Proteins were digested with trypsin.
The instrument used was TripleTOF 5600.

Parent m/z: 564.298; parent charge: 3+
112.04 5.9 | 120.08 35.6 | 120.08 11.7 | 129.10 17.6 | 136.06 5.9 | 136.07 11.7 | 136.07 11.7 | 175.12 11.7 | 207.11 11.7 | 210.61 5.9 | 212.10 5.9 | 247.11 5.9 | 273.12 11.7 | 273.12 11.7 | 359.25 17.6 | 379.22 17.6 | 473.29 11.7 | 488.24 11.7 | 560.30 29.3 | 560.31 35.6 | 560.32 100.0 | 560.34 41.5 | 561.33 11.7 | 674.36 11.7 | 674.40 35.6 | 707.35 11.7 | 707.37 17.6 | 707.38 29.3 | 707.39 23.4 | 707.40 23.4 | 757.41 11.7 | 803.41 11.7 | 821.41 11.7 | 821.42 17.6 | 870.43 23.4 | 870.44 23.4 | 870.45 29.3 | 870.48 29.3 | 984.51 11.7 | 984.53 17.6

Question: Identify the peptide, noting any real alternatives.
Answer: KPLTSFM[Oxidation]YFSNAIR
Probability: 0.99

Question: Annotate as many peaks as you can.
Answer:
120.08: imm(F)
136.07: imm(Y)
175.12: y1+
273.12: int SNA
359.25: y3+
473.29: y4+
560.31: y5+
674.40: b6+
707.38: y6+
803.41: b7-H2O+
821.42: b7+
870.44: y7+

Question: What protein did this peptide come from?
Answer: Uncharacterized protein (CHLRE_06g261450v5, A8HXE1), residues 63 to 76.

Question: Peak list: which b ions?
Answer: b6 and b7.

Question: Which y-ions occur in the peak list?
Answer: y1, y3, y4, y5, y6 and y7.